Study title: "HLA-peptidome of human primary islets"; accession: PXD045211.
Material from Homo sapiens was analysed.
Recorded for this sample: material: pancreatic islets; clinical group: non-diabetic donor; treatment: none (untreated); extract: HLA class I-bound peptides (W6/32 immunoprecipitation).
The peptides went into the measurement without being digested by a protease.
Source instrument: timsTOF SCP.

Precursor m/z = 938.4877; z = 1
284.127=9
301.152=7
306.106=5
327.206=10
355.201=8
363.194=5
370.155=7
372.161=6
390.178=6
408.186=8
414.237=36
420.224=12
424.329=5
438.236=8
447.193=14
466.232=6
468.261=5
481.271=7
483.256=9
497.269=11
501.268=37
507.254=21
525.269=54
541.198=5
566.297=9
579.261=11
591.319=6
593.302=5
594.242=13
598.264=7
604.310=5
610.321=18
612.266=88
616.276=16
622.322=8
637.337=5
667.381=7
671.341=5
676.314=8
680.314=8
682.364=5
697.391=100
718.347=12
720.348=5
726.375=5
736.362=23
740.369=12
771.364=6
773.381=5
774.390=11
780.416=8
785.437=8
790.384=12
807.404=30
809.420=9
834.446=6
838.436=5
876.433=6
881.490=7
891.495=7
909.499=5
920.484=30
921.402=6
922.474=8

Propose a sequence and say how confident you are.
GPSPVSPNAL
Conf.: fairly high
Alternative assignments: -

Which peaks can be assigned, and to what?
* 414.237 = y4
* 420.224 = b5-H2O
* 438.236 = b5
* 483.256 = y5-H2O
* 497.269 = a6
* 501.268 = y5
* 507.254 = b6-H2O
* 525.269 = b6
* 566.297 = internal PVSPNA
* 604.310 = b7-H2O
* 622.322 = b7
* 697.391 = y7
* 736.362 = b8
* 790.384 = b9-NH3
* 807.404 = b9
* 920.484 = prec-H2O